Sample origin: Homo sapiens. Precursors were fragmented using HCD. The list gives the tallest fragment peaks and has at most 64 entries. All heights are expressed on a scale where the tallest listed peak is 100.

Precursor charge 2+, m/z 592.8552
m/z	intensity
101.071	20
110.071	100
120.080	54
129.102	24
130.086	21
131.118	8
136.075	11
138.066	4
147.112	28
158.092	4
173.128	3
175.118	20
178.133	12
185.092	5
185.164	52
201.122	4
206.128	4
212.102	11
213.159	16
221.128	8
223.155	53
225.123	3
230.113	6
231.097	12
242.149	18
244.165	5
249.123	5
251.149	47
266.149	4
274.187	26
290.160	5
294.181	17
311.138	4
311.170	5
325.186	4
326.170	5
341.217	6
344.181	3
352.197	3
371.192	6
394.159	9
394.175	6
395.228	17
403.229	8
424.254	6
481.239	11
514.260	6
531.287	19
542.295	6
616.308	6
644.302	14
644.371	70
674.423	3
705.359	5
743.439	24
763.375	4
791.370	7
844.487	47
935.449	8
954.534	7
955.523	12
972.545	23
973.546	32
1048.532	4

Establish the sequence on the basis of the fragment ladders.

Precursor m/z = 592.8552, charge = 2+, neutral mass = 1183.696 Da.

y series | from C-terminus | start H2O + H+ (19.018):
y1 175.118: +156.100 = R
y2 274.187: +99.069 = V
y3 403.229: +129.042 = E
y4 531.287: +128.058 = Q
y5 644.371: +113.084 = L/I
y6 743.439: +99.068 = V
y7 844.487: +101.048 = T
y8 972.545: +128.058 = Q
Subtract the last y ion from the whole peptide (MH+): 212.16 = a gap consistent with L/I + V

The b ladder begins at 1.007 (a proton) and is read from the N-terminus:
b2 213.159: +212.152 = a gap consistent with L/I + V
b3 341.217: +128.058 = Q

Result: [gap 212.152]QTVLQEVR, incomplete where a mass is shown. Any L could be I.

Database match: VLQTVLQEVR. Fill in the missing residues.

212.152 Da is VL, whose residues add up to 212.152.
Calculated mass 1183.692 Da; observed 1183.696 Da.

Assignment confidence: 99%
Identified fragments: y1 (175.12); y2 (274.19); y3 (403.23); y4 (531.29); y5 (644.37); y6 (743.44); y7 (844.49); y8 (972.55); b2 (213.16); b3 (341.22); y1-NH3 (158.09); y4-NH3 (514.26); y8-H2O (954.53); y8-NH3 (955.52); b4-H2O (424.25); a2 (185.16); internal-LQE (371.19); imm. Q (101.07)